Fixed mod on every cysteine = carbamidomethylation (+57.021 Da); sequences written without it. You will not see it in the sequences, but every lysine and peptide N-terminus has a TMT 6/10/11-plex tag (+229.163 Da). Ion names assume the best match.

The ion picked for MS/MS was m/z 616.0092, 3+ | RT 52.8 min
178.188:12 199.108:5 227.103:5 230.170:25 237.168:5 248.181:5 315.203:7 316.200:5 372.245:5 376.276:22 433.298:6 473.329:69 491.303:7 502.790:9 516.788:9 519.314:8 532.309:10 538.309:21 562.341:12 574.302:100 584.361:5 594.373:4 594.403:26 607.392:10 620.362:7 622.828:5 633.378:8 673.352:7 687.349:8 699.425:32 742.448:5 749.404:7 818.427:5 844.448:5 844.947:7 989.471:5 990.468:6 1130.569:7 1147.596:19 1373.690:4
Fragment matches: {"y1 +K": 376.276, "y2 +P": 473.329, "y2^2+": 237.168, "y4 +PE": 699.425, "b7^2+": 516.788, "b8 +D": 1147.596, "b8^2+": 574.302, "b9^2+ +P": 622.828, "b10 +E": 1373.690, "b10^2+": 687.349, "y3-H2O": 584.361, "b2-NH3": 532.309, "b4-NH3": 742.448, "b8-NH3": 1130.569, "internal PE-CO": 199.108, "internal PE": 227.103, "cleaved tag": 230.170}
Proposed sequence: YRPLGSEDPEPK - 90%
Modifications: only the fixed ones; Chemical formula: C77[13C]8H134N18[15N]2O25; Monoisotopic mass: 1845.0038 Da; Bonds covered: 5 of 11; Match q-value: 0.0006; Precursor neutral mass: 1845.006 Da; Residues the ladder does not order: Y1-E7

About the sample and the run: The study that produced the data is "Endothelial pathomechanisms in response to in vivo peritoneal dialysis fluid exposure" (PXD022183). Species sampled: Homo sapiens. Protease: trypsin. Acquired on Q Exactive with HCD.